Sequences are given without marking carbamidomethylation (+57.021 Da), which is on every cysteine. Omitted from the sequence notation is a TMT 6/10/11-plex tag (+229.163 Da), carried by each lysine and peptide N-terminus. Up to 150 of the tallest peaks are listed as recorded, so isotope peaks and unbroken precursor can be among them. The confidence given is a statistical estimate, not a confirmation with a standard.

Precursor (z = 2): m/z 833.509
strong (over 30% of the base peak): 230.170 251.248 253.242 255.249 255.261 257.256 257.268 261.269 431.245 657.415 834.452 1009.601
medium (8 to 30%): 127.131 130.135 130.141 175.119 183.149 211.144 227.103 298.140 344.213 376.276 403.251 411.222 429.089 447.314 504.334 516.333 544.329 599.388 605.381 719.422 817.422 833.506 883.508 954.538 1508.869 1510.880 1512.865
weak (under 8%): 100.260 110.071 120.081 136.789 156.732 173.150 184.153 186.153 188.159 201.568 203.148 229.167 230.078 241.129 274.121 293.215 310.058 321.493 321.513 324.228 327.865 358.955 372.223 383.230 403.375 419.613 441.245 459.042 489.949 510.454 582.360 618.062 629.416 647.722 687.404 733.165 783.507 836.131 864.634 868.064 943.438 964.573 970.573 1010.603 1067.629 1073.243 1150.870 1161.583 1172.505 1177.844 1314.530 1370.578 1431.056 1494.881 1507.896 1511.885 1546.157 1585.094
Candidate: NSLLPEAIPILTR
Posterior probability: 99%
Other possibilities: none
Modifications: only the fixed ones
Chemical formula: C73[13C]4H133N18[15N]O21
Monoisotopic mass: 1665.0028 Da
Backbone bonds with an ion: 8 of 12
Source protein: Microsomal triglyceride transfer protein (A0A3Q2CVG4)
Protein positions: 482-494
Order not fixed by the main ion series: P5-E6, P9-T12
What each peak is: 175.119 = y(1), 599.388 = y(5), 783.507 = y(7), 1009.601 = y(9), 344.213 = b(1), 431.245 = b(2), 544.329 = b(3), 657.415 = b(4), 883.508 = b(6), 954.538 = b(7), 1067.629 = b(8), 372.223 = y(3)-NH3, 582.360 = y(5)-NH3, 403.251 = a(2), 516.333 = a(3), 629.416 = a(4), 833.506 = precursor++, 230.170 = tag ion, 127.131 = reporter, 130.135 = reporter, 130.141 = reporter, 1010.603 = y(9) isotope

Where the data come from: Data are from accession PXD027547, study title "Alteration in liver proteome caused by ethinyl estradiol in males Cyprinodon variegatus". Origin (species): Cyprinodon variegatus. Digestion enzyme: trypsin. MS/MS acquired on LTQ Orbitrap Elite.